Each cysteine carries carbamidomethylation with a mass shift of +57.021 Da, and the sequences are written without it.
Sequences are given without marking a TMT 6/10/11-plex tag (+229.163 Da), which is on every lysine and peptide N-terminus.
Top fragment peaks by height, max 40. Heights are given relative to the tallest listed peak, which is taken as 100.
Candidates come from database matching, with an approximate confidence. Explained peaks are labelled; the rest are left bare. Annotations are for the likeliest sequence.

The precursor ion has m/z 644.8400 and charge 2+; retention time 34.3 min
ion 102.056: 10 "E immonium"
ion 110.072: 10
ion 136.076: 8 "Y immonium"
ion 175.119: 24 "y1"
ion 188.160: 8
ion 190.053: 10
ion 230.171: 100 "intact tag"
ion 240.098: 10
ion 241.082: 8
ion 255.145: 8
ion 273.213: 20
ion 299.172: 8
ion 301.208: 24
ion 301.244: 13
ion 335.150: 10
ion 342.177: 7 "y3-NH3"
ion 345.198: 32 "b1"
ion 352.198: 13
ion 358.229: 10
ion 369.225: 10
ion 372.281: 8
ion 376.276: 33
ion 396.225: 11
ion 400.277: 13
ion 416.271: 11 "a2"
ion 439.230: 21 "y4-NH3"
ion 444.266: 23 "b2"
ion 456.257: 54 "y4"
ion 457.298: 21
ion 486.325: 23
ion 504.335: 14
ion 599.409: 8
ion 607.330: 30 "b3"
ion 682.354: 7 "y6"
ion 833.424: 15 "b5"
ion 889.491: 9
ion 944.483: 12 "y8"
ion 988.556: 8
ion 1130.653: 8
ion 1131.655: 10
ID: DVYPEPPSR, probability 99%
PTMs: only the fixed ones
Molecular formula: C55[13C]4H90N13[15N]O18
Monoisotopic mass: 1287.6662 Da
Explained intensity: 52%
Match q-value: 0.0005
Protein match: NADH dehydrogenase [ubiquinone] 1 beta subcomplex subunit 10 (Ndufb10, Q9DCS9)
Order not fixed by the main ion series: P4-E5, P6-S8

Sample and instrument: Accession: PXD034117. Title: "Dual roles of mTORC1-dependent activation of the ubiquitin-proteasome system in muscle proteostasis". Sampled organism(s): Mus musculus. The sample: material: skeletal muscle. Peptides were produced with trypsin as the protease. Run on Q Exactive HF.